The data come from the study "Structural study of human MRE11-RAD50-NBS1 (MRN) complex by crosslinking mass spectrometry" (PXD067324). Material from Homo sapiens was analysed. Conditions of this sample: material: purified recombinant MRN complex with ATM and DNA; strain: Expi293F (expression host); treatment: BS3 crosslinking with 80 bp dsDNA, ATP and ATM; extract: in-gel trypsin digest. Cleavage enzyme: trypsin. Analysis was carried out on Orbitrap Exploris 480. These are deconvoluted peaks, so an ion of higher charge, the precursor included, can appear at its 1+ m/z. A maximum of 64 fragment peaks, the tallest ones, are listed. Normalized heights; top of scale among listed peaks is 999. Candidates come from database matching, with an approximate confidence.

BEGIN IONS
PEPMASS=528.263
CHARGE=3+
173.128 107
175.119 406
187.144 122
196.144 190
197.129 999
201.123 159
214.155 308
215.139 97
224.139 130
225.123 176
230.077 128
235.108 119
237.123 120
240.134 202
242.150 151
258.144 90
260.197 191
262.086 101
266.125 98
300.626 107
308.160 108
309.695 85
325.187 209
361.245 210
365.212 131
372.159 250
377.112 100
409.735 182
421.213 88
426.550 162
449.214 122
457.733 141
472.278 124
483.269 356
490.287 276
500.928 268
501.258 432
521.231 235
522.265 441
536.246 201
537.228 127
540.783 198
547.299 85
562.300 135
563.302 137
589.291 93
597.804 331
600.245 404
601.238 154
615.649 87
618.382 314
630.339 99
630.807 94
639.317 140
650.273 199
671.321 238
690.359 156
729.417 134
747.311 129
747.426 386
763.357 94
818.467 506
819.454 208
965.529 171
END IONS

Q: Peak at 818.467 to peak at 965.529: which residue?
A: Observed difference: 147.062. Matching residue: phenylalanine (F). Residue mass: 147.068.

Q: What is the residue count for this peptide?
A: Residue count: 13.

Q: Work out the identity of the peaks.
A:
ion	m/z
TL-28 internal	187.144
TL-18 internal	197.129
a2	214.155
TL internal	215.139
b2-18	224.139
b2-17	225.123
ND internal	230.077
EK-18 internal	240.134
b2	242.150
EK internal	258.144
y2	260.197
M(ox)N internal	262.086
y5(2+)	309.695
b3-64	325.187
y3	361.245
y6-18(2+)	365.212
b3-17	372.159
M(ox)ND internal	377.112
y7(2+)	409.735
y4-18	472.278
y8(2+)	483.269
y4	490.287
prec-18(3+)	522.265
y9(2+)	540.783
y10-17(2+)	589.291
y10(2+)	597.804
b5-18	600.245
y5	618.382
y11(2+)	671.321
y6-18	729.417
b6-18	747.311
y6	747.426
y7	818.467
y8	965.529

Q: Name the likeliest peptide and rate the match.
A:
  QLM(ox)NDFAEKETLK (confident)